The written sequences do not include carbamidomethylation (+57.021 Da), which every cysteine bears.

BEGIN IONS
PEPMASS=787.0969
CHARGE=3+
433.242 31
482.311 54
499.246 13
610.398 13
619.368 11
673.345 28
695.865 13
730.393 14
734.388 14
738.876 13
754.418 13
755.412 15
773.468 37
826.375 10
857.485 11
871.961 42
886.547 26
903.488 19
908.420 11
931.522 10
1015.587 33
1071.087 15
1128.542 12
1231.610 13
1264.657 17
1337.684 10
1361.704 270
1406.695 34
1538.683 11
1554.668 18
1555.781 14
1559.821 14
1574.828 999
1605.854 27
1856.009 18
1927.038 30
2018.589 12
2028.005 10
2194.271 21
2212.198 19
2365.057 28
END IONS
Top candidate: FAK(hib)ALHGEQYLELYKPLPR (very likely, 90%)
Elemental formula: C112H171N27O29
Monoisotopic mass: 2358.2736 Da
Explained intensity: 18%
Cleavages seen: 12 of 18
Peptide ends: one end was not made by the enzyme
Order not fixed by the main ion series: G7-Y10, P16-R19
Peaks accounted for:
b3: 433.242
y4: 482.311
y5: 610.398
b6: 754.418
y6: 773.468
y14++: 871.961
y7: 886.547
y8: 1015.587
y17++: 1071.087
b10: 1231.610
y13: 1605.854
y15: 1856.009
y16: 1927.038
y18: 2212.198

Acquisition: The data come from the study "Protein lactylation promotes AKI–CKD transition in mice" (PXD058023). Taxonomy: Mus musculus. Sample conditions: material: kidney. The peptides result from digestion with trypsin. Recorded on timsTOF Pro. Multiply charged fragments may be listed at their singly charged m/z, since the data were charge-deconvoluted.